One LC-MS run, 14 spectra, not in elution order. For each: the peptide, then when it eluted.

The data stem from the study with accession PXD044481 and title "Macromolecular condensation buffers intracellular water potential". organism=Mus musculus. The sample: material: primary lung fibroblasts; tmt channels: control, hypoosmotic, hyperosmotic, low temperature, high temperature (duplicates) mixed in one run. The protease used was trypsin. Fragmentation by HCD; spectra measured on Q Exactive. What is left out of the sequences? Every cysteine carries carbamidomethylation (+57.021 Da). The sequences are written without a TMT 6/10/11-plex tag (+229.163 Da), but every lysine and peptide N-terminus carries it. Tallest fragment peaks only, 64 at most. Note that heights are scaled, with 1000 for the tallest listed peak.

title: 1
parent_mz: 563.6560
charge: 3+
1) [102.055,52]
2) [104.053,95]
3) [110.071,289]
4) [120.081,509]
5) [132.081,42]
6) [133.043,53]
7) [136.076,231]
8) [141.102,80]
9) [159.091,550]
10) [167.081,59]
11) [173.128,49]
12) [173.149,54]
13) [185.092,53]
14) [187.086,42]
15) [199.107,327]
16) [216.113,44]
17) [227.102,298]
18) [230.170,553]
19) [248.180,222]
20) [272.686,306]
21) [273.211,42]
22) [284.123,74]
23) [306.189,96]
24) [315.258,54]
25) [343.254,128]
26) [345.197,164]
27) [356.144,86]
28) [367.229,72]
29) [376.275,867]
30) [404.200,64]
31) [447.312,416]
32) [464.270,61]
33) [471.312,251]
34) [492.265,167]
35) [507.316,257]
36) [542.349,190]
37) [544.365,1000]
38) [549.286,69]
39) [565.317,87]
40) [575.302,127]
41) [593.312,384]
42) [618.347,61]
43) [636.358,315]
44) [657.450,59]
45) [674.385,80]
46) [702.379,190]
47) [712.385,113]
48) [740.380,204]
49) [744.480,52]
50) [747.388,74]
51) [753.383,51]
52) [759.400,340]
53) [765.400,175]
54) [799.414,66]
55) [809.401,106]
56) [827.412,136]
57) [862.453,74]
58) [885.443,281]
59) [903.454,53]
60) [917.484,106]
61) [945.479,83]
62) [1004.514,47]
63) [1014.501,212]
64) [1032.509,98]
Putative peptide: LQACGWSLPAK
How sure: very strong
Alternatives: none
Identified fragments: y3 at 544.365; y1 at 376.275; intact tag at 230.170; W immonium at 159.091; y2 at 447.312; b5 at 759.400; y3²⁺ at 272.686; b2 at 471.312; b7-H2O at 1014.501; b3 at 542.349; b4 at 702.379; b1 at 343.254; a6 at 917.484; b7 at 1032.509; b6 at 945.479; a4 at 674.385; y4 at 657.450; a1 at 315.258; C(cam) immonium at 133.043; y5 at 744.480; a7 at 1004.514
Eluted at 120.1 min

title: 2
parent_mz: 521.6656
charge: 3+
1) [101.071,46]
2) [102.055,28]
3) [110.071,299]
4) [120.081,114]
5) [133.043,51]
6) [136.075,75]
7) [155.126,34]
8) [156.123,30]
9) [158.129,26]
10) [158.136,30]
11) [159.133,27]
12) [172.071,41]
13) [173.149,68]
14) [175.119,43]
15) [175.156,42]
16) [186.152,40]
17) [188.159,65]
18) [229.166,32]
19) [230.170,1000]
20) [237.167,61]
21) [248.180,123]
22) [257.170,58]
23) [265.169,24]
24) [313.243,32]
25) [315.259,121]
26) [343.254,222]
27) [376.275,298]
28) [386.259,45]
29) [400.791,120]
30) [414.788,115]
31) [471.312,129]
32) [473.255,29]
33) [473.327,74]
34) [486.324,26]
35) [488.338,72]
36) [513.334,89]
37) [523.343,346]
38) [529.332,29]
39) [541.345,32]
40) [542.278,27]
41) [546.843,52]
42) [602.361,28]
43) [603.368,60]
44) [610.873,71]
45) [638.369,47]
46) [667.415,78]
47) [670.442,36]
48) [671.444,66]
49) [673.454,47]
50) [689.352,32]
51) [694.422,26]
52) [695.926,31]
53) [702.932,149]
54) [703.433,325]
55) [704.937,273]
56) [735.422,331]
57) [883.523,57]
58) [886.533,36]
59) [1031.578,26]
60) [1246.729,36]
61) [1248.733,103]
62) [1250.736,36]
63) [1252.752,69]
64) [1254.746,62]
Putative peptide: LQKPDFK
How sure: very strong
Alternatives: none
Identified fragments: intact tag at 230.170; y2 at 523.343; y4 at 735.422; y1 at 376.275; b1 at 343.254; b2 at 471.312; a1 at 315.259; b3²⁺ at 414.788; F immonium at 120.081; y6²⁺ at 610.873; y5²⁺ at 546.843; y3 at 638.369; Q immonium at 101.071; y6-NH3²⁺ at 602.361
Eluted at 89.0 min

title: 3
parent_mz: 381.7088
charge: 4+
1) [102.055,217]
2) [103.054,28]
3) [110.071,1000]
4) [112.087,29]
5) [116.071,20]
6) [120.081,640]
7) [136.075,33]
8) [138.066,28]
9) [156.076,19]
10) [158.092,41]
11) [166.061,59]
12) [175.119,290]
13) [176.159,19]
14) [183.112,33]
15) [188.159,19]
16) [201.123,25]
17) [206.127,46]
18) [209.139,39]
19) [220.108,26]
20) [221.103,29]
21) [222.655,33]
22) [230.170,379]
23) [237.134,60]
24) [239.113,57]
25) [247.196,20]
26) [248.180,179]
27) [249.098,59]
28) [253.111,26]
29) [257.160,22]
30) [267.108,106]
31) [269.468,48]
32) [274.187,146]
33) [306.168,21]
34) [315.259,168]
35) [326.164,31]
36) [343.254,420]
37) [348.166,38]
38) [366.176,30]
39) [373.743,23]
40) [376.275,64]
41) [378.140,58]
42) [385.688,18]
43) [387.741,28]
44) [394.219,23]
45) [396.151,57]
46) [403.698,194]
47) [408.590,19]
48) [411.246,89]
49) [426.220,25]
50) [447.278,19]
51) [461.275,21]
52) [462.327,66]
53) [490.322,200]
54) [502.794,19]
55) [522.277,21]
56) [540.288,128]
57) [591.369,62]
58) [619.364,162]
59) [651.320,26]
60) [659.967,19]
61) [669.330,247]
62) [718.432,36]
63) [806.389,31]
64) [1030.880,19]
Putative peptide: LFEVHEEHVR
How sure: very strong
Alternatives: none
Identified fragments: H immonium at 110.071; F immonium at 120.081; b1 at 343.254; intact tag at 230.170; y1 at 175.119; y5 at 669.330; E immonium at 102.055; b2 at 490.322; y6²⁺ at 403.698; a1 at 315.259; b3 at 619.364; y2 at 274.187; y4 at 540.288; internal HE at 267.108; y3 at 411.246; a2 at 462.327; a3 at 591.369; internal VH at 237.134; internal HE-H2O at 249.098; internal HEE-H2O at 378.140; internal HE-CO at 239.113; internal HEE at 396.151; y6³⁺ at 269.468; y3²⁺ at 206.127; y1-NH3 at 158.092; internal VH-CO at 209.139; internal EVH-H2O at 348.166; b4 at 718.432; y5-H2O²⁺ at 326.164; y6 at 806.389; internal EVH at 366.176; R-NH3 immonium at 112.087; y5-H2O at 651.320; y3-NH3 at 394.219; y2-NH3 at 257.160; y4-H2O at 522.277
Eluted at 73.9 min

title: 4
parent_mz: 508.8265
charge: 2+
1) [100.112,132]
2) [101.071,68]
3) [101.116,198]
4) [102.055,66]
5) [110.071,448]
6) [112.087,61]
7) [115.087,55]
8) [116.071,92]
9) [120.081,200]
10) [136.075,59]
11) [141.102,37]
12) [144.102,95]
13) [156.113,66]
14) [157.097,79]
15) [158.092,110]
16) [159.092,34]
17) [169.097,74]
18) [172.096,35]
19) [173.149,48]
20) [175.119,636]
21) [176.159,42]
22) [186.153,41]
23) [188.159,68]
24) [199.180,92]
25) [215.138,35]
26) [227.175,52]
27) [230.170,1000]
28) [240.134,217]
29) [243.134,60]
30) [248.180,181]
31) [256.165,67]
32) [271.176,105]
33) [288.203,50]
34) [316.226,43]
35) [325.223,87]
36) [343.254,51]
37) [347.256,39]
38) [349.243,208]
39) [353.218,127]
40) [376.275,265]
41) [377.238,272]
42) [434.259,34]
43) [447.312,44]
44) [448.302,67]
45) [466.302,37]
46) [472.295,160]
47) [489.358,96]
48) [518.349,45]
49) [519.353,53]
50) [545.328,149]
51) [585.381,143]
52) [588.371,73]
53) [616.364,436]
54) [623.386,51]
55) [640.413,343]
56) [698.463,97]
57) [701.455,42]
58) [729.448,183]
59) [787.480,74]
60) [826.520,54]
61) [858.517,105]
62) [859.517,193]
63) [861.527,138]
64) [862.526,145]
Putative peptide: FPAAILR
How sure: very strong
Alternatives: none
Identified fragments: intact tag at 230.170; y1 at 175.119; b4 at 616.364; y6 at 640.413; b1 at 377.238; internal PAA at 240.134; a1 at 349.243; F immonium at 120.081; b5 at 729.448; b3 at 545.328; internal PAAI at 353.218; y1-NH3 at 158.092; y2-NH3 at 271.176; a4 at 588.371; internal AAI at 256.165; R-NH3 immonium at 112.087; y6-NH3 at 623.386; y2 at 288.203; a5 at 701.455; internal PAAIL at 466.302
Eluted at 115.1 min

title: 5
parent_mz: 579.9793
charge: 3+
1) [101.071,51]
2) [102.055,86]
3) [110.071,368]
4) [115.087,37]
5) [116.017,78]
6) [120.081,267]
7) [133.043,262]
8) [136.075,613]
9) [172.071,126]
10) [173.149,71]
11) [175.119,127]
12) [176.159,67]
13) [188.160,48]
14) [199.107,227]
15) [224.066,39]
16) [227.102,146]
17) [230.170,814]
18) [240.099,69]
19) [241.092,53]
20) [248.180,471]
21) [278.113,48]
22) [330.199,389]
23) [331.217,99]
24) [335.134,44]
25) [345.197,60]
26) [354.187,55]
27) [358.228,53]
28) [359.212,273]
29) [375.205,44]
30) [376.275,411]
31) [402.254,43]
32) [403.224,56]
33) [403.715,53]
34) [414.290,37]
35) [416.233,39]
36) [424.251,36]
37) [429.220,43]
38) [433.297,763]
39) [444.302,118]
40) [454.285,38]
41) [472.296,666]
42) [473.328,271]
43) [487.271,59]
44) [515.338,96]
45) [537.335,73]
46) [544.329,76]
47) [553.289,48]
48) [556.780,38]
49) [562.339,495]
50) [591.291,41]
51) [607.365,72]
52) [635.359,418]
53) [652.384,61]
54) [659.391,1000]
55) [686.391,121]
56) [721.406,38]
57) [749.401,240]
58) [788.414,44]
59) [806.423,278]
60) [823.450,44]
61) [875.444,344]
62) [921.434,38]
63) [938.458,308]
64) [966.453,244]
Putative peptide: ELYNGCLPEGK
How sure: very strong
Alternatives: none
Identified fragments: y4 at 659.391; intact tag at 230.170; y2 at 433.297; b2 at 472.296; Y immonium at 136.075; y3 at 562.339; b3 at 635.359; y1 at 376.275; y4²⁺ at 330.199; a6 at 938.458; b5 at 806.423; b1 at 359.212; C(cam) immonium at 133.043; b6 at 966.453; b4 at 749.401; internal PE-CO at 199.107; internal PE at 227.102; internal NG at 172.071; a2 at 444.302; a1 at 331.217; E immonium at 102.055; y3-H2O at 544.329; a3 at 607.365; internal YN at 278.113; b5-H2O at 788.414; internal YNG at 335.134; b2-H2O at 454.285; a4 at 721.406
Eluted at 90.7 min

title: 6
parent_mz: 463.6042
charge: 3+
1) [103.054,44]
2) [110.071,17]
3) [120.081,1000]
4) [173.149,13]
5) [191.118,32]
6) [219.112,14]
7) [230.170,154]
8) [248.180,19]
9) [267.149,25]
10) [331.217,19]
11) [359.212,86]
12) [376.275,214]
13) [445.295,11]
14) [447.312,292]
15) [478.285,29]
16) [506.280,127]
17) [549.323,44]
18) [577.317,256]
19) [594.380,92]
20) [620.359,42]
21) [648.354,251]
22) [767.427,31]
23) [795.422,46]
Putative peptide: EFAAFFAK
How sure: very strong
Alternatives: none
Identified fragments: F immonium at 120.081; y2 at 447.312; b3 at 577.317; b4 at 648.354; y1 at 376.275; intact tag at 230.170; b2 at 506.280; y3 at 594.380; b1 at 359.212; b5 at 795.422; a3 at 549.323; a4 at 620.359; internal FA-CO at 191.118; a5 at 767.427; a2 at 478.285; a1 at 331.217; internal FA at 219.112
Eluted at 140.2 min

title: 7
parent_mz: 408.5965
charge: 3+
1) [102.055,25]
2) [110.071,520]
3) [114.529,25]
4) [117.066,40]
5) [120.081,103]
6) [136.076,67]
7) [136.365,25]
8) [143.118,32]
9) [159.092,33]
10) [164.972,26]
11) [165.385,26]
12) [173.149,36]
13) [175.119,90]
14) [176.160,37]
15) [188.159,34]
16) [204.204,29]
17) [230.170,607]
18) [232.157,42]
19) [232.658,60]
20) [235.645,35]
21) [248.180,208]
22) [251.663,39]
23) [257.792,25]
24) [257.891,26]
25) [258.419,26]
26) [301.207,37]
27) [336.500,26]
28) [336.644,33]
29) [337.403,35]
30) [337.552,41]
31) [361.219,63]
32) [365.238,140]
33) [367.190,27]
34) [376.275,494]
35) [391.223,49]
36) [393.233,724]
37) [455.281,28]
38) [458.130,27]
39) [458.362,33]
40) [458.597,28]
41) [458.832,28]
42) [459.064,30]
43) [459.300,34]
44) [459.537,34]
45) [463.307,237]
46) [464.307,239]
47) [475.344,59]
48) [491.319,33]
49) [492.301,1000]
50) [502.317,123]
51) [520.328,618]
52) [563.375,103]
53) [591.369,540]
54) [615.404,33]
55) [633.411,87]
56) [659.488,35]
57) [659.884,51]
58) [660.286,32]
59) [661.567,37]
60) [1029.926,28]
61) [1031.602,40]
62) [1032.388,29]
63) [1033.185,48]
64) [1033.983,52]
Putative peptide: YVVLGSK
How sure: strong
Alternatives: none
Identified fragments: b2 at 492.301; b1 at 393.233; y3 at 520.328; intact tag at 230.170; b3 at 591.369; y1 at 376.275; a2 at 464.307; y2 at 463.307; a1 at 365.238; y3-H2O at 502.317; a3 at 563.375; y4 at 633.411; Y immonium at 136.076; y2²⁺ at 232.157; y3-H2O²⁺ at 251.663; y4-H2O at 615.404
Eluted at 92.3 min

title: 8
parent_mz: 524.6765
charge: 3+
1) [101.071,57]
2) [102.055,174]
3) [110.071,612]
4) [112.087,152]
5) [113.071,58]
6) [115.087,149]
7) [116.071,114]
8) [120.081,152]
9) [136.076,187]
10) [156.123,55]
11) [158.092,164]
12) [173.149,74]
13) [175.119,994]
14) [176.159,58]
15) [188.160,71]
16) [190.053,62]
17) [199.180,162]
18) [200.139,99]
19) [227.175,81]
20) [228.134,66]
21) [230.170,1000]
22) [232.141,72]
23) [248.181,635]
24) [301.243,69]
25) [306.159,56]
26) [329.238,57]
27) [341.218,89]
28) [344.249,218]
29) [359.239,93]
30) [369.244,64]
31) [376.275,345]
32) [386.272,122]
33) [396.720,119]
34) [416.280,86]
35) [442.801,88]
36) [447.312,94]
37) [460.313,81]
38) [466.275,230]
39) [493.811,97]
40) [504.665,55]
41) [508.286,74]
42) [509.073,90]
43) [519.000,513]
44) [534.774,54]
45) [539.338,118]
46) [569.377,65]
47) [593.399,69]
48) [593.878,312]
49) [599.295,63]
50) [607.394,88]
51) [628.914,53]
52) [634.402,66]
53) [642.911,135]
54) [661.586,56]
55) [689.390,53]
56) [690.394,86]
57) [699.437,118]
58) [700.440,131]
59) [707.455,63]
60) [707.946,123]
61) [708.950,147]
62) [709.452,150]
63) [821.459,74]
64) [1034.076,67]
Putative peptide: RPYKPIALR
How sure: strong
Alternatives: none
Identified fragments: intact tag at 230.170; y1 at 175.119; precursor-NH3³⁺ at 519.000; y8²⁺ at 593.878; Y immonium at 136.076; y1-NH3 at 158.092; R-NH3 immonium at 112.087; b7²⁺ at 642.911; b1 at 386.272; b4-NH3²⁺ at 493.811; y3 at 359.239; b6²⁺ at 607.394; b7-NH3²⁺ at 634.402; y5 at 569.377
Eluted at 72.4 min

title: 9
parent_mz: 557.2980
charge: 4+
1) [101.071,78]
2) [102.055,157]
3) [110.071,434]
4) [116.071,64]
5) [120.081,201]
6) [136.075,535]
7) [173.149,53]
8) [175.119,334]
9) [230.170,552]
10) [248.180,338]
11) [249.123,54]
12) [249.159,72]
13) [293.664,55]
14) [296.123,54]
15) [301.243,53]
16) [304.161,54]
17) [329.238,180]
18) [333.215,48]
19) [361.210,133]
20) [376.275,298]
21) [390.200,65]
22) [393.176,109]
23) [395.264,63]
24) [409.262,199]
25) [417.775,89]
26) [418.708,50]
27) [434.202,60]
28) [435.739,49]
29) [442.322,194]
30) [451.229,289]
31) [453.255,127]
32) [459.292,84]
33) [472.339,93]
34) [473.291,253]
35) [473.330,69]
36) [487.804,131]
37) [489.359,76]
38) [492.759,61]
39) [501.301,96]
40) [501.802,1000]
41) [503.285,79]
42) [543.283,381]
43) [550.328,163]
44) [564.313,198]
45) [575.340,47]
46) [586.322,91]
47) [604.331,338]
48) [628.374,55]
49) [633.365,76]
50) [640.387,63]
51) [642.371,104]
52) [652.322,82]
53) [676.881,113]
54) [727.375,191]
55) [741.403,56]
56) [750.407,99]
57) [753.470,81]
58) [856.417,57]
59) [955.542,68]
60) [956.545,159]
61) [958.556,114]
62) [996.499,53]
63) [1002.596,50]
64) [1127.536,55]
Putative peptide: KTEQGPPSSEYIFER
How sure: very strong
Alternatives: none
Identified fragments: b5²⁺ at 501.802; intact tag at 230.170; Y immonium at 136.075; y1 at 175.119; y3 at 451.229; b4²⁺ at 473.291; F immonium at 120.081; b3²⁺ at 409.262; y4 at 564.313; y5 at 727.375; b6²⁺ at 550.328; E immonium at 102.055; b9-H2O²⁺ at 676.881; b8²⁺ at 642.371; b10²⁺ at 750.407; Q immonium at 101.071; b8-H2O²⁺ at 633.365; internal IFE at 390.200; y3-NH3 at 434.202; y6 at 856.417; b10-H2O²⁺ at 741.403; y9 at 1127.536; y2 at 304.161; b5 at 1002.596
Eluted at 86.3 min

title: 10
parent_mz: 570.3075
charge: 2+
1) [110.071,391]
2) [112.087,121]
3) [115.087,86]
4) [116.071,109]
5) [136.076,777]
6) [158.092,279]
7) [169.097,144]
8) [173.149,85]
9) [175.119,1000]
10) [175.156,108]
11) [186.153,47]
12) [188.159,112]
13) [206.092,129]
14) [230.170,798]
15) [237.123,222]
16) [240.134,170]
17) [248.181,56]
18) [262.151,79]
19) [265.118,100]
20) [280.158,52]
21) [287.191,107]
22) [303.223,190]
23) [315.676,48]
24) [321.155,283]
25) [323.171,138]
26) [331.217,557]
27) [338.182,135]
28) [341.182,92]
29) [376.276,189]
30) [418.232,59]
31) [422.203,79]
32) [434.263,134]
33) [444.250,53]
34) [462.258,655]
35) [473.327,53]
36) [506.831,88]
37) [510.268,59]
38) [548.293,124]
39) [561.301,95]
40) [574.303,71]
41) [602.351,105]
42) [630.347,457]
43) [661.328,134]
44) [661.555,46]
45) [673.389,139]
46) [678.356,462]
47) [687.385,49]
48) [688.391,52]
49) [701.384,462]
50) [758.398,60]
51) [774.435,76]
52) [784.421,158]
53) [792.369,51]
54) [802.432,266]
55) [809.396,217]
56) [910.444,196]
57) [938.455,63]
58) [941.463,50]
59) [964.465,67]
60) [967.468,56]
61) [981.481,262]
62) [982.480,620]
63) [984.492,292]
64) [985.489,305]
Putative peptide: TMPAATYR
How sure: very strong
Alternatives: none
Identified fragments: y1 at 175.119; intact tag at 230.170; Y immonium at 136.076; b2 at 462.258; b1 at 331.217; y6 at 678.356; b5 at 701.384; b4 at 630.347; y2-NH3 at 321.155; y1-NH3 at 158.092; b6 at 802.432; internal TY-CO at 237.123; y7 at 809.396; a1 at 303.223; internal PAA at 240.134; b6-H2O at 784.421; internal PA at 169.097; a5 at 673.389; y2 at 338.182; a2 at 434.263; y6-NH3 at 661.328; R-NH3 immonium at 112.087; a4 at 602.351; internal TY at 265.118; precursor-H2O²⁺ at 561.301; internal PAAT at 341.182; y3-NH3 at 422.203; a6 at 774.435; y4 at 510.268; b2-H2O at 444.250; y7-NH3 at 792.369
Eluted at 54.9 min

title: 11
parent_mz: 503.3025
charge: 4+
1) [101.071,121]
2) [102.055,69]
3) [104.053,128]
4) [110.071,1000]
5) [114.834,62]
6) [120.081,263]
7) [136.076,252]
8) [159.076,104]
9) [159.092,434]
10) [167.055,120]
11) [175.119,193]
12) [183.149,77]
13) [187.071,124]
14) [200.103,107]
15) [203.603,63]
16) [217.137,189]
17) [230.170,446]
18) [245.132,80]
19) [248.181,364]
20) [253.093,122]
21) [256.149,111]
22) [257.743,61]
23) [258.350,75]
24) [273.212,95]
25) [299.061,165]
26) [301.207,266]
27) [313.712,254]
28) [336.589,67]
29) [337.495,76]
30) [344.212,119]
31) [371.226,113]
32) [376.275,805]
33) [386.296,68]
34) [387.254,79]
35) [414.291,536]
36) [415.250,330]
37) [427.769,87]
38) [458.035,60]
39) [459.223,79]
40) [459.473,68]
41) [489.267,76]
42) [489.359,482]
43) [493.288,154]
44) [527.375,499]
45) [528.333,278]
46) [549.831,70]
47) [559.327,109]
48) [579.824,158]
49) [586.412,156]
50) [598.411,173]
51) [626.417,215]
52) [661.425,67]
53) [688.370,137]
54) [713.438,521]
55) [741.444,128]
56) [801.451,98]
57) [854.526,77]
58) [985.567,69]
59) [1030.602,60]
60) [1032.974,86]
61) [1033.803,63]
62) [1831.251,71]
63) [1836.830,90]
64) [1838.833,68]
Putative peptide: ALLADAQIMLDHLK
How sure: very strong
Alternatives: none
Identified fragments: H immonium at 110.071; y1 at 376.275; b2 at 414.291; b5 at 713.438; b3 at 527.375; y2 at 489.359; intact tag at 230.170; b1 at 301.207; y3²⁺ at 313.712; y3 at 626.417; internal IM-CO at 217.137; b4 at 598.411; y6²⁺ at 493.288; M immonium at 104.053; y4 at 741.444; internal AD at 187.071; internal DH at 253.093; Q immonium at 101.071; y4²⁺ at 371.226; internal AQ at 200.103; internal AD-CO at 159.076; a1 at 273.212; y5²⁺ at 427.769; internal IM at 245.132; y5 at 854.526; y7²⁺ at 549.831; y6 at 985.567; a2 at 386.296
Eluted at 148.3 min

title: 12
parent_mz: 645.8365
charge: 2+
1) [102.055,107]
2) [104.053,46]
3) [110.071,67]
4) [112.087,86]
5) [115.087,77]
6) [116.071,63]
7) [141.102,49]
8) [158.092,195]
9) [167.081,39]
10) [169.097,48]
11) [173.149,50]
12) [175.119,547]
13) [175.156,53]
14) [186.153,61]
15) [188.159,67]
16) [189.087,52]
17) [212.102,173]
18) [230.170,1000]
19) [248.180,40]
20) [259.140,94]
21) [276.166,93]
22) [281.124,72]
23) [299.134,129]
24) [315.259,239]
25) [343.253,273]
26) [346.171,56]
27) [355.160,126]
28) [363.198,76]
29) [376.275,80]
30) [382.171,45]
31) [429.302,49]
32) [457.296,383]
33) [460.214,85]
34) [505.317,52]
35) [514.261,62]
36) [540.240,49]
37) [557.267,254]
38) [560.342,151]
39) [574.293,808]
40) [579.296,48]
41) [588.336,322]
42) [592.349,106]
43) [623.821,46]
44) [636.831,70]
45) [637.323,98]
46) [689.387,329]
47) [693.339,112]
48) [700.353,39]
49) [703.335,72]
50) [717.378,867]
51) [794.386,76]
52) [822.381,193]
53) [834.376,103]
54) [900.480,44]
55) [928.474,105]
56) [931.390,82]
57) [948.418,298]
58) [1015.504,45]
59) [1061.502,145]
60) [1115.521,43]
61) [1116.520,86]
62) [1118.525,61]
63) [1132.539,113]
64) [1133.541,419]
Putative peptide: LNMEPNSTR
How sure: very strong
Alternatives: none
Identified fragments: intact tag at 230.170; b4 at 717.378; y5 at 574.293; y1 at 175.119; b2 at 457.296; a4 at 689.387; b3 at 588.336; y8 at 948.418; b1 at 343.253; y5-NH3 at 557.267; a1 at 315.259; y1-NH3 at 158.092; internal PN at 212.102; a3 at 560.342; internal PNS at 299.134; E immonium at 102.055; b6 at 928.474; y7 at 834.376; precursor-NH3²⁺ at 637.323; y2-NH3 at 259.140; y2 at 276.166; R-NH3 immonium at 112.087; y4-NH3 at 460.214; y8-NH3 at 931.390; y3 at 363.198; internal PNS-H2O at 281.124; y6 at 703.335; precursor-H2O²⁺ at 636.831; y3-NH3 at 346.171; internal ST at 189.087; a2 at 429.302; M immonium at 104.053; b7 at 1015.504; a6 at 900.480; b4-NH3 at 700.353
Eluted at 59.4 min

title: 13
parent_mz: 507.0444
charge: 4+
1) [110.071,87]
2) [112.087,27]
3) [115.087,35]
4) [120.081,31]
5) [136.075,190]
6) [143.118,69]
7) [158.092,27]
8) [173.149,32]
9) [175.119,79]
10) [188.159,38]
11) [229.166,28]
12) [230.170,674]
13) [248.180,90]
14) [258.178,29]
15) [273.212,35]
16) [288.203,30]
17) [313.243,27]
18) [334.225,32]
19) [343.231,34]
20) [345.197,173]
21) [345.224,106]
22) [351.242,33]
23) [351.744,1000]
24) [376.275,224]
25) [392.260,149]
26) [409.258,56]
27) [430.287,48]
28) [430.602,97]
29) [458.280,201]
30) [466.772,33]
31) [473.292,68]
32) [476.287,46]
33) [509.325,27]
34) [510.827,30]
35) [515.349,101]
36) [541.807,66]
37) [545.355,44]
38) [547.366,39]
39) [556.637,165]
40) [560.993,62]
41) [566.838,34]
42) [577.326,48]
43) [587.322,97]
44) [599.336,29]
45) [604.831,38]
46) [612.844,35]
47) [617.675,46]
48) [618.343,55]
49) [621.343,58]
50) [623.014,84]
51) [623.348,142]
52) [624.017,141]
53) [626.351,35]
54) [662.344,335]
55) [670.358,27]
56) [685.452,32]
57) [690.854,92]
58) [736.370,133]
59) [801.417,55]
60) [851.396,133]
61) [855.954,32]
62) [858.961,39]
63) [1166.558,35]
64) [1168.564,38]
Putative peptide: DLYDDKDGLRK
How sure: very strong
Alternatives: none
Identified fragments: y4²⁺ at 351.744; intact tag at 230.170; b7²⁺ at 662.344; y1 at 376.275; b2 at 458.280; Y immonium at 136.075; b1 at 345.197; y6³⁺ at 392.260; b5 at 851.396; b4 at 736.370; y2-NH3 at 515.349; y7³⁺ at 430.602; b8²⁺ at 690.854; internal DK at 473.292; y10³⁺ at 560.993; b3 at 621.343; y5²⁺ at 409.258; a2 at 430.287; b6²⁺ at 604.831; y4-NH3²⁺ at 343.231; y4-NH3 at 685.452; y2-NH3²⁺ at 258.178; R-NH3 immonium at 112.087
Eluted at 79.5 min

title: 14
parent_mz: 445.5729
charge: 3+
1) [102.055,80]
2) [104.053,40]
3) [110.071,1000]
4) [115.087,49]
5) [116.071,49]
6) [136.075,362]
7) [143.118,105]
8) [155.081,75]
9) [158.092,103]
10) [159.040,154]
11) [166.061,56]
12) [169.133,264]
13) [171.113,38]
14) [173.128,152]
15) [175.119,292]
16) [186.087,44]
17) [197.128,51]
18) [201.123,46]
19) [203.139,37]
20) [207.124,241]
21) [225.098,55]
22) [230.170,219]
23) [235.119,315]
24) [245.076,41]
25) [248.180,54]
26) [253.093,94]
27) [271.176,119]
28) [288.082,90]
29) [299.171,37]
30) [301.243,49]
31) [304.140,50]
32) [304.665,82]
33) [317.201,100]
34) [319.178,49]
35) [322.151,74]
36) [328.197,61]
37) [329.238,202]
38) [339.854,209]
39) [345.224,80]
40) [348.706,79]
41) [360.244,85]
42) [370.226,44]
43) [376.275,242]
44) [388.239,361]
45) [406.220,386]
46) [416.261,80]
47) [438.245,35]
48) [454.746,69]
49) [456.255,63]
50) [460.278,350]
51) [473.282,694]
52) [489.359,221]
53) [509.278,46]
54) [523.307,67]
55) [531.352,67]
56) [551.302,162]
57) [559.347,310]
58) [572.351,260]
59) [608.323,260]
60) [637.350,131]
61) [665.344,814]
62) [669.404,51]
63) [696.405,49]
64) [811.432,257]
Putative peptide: VMVHDPHSLA
How sure: very strong
Alternatives: none
Identified fragments: H immonium at 110.071; b5²⁺ at 406.220; b2 at 460.278; b3 at 559.347; b5 at 811.432; intact tag at 230.170; b1 at 329.238; b4²⁺ at 348.706; internal PHS at 322.151; b6²⁺ at 454.746; a3 at 531.352; internal PHS-H2O at 304.140; a1 at 301.243; b4 at 696.405; M immonium at 104.053; y2 at 203.139
Eluted at 67.7 min